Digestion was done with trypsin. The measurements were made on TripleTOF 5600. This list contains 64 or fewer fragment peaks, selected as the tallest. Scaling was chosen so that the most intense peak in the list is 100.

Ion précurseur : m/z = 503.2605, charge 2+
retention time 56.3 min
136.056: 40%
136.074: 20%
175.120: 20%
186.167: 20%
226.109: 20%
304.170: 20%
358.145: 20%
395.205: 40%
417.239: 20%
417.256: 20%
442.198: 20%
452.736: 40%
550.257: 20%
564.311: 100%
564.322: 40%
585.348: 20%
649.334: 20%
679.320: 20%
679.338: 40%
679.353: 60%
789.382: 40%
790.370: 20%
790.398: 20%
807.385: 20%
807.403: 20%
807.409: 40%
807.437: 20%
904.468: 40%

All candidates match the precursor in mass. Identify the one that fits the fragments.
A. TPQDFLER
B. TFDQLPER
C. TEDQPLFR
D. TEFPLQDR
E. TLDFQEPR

Candidate A: TPQDFLER. b and y ions that find a matching peak: 8 for A, 3 for B, 3 for C, 3 for D and 3 for E.

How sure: 99%
Fragment matches: 175.120 (y1); 395.205 (y6-H2O²⁺); 417.239 (y3); 442.198 (b4); 452.736 (y7²⁺); 564.311 (y4); 679.338 (y5); 789.382 (y6-H2O); 790.370 (y6-NH3); 807.403 (y6); 904.468 (y7)